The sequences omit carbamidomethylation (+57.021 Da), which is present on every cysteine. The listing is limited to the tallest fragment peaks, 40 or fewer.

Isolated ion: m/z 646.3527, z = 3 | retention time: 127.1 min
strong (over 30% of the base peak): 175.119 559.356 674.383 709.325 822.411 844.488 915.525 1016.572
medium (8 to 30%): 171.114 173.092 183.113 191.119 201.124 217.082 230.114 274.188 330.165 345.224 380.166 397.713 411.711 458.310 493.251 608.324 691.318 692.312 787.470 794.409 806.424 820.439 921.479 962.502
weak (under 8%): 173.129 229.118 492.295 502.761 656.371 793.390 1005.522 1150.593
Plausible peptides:
#1 ANHGISELVTAGLDTLAVR - 99%
Precursor mass error: -0.8 ppm
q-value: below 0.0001
Source protein: Threonylcarbamoyl-AMP synthase (SPO0297, Q5LX83)
Measured neutral mass: 1936.036 Da
Fragment annotation:
  175.12 y1
  274.19 y2
  345.22 y3
  458.31 y4
  559.36 y5
  674.38 y6
  787.47 y7
  844.49 y8
  915.53 y9
  1016.57 y10
  380.17 b4
  493.25 b5
  709.33 b7
  822.41 b8
  411.71 b8^2+
  921.48 b9
  1150.59 b12
  656.37 y6-18
  691.32 b7-18
  502.76 b10-18^2+
  171.11 internal GI
  173.09 internal TA
  173.13 internal IS-28
  183.11 internal IS-18
  201.12 internal IS
  217.08 internal SE
  229.12 internal LD
  230.11 internal TAG
  330.17 internal ISE

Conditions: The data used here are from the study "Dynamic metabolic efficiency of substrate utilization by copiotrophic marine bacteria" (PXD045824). The study covers Alteromonas macleodii and Ruegeria pomeroyi DSS-3. Sample details: strain: DSS-3; material: cells; medium: acetate. Peptides were produced with trypsin as the protease. MS/MS acquired on Orbitrap Fusion.